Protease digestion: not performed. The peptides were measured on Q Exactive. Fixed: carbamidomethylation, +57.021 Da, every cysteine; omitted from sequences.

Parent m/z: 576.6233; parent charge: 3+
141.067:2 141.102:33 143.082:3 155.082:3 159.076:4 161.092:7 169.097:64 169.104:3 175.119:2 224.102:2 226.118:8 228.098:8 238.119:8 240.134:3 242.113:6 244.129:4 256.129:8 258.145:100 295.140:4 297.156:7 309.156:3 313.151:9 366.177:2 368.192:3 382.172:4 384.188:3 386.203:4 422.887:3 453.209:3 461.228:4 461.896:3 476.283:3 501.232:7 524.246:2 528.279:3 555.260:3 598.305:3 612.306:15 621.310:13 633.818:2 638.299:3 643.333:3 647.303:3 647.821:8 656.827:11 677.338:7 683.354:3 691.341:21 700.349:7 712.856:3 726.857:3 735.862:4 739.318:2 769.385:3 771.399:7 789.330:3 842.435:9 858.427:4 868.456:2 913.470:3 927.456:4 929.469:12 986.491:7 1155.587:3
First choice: ADKADKAAASGPASASAPAA 0.99
Modified residues: none; Elemental formula: C71H118N22O28; Precursor error: -0.3 ppm; Explained intensity: 74%; Protein: Integral membrane protein 2C (Itm2c, Q91VK4); Precursor neutral mass: 1726.848 Da
Fragment annotation: 141.102 int. PA-28, 143.082 y2-18, 155.082 int. GP, 159.076 a2, 161.092 y2, 169.097 int. PA, 226.118 int. GPA, 238.119 int. PAS-18, 240.134 y3-18, 242.113 b5-18^2+, 244.129 int. DK, 256.129 int. PAS, 258.145 y3, 297.156 b3-18, 313.151 int. ASGP, 368.192 b4-18, 386.203 b4, 501.232 b5, 621.310 b14^2+, 647.821 b15-18^2+, 656.827 b15^2+, 691.341 b16-18^2+, 726.857 b17-18^2+, 735.862 b17^2+, 771.399 b8, 842.435 b9, 929.469 b10, 986.491 b11